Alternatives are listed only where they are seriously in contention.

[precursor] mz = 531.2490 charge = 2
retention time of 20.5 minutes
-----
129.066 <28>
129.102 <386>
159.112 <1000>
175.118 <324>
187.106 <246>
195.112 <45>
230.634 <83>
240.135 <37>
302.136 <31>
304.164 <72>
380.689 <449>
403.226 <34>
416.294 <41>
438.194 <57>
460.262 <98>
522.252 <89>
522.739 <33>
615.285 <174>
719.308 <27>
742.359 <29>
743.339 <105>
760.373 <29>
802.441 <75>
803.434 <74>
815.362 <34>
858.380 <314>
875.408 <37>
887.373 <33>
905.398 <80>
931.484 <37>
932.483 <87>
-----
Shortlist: {"SVDGAGDRER": 0.99}
Modified residues: none | Error: -5.9 ppm | Cleavages seen: 5 of 9 | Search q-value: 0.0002 | Protein's organism: Rattus norvegicus | Measured neutral mass: 1060.483 Da
Peak labels:
ion	m/z
y1+	175.118
y2+	304.164
y3+	460.262
y7+	760.373
y7++	380.689
y8+	875.408
y8++	438.194
b2+	187.106
b3+	302.136
b9+	887.373
y5-NH3+	615.285
y7-H2O+	742.359
y7-NH3+	743.339
y8-NH3+	858.380
a2+	159.112
prec-H2O++	522.252
prec-NH3++	522.739
internal GA	129.066

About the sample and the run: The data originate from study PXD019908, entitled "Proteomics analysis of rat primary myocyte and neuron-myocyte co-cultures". The sample was taken from Rattus norvegicus. Proteolysis was carried out with trypsin. Mass spectrometer used: Q Exactive.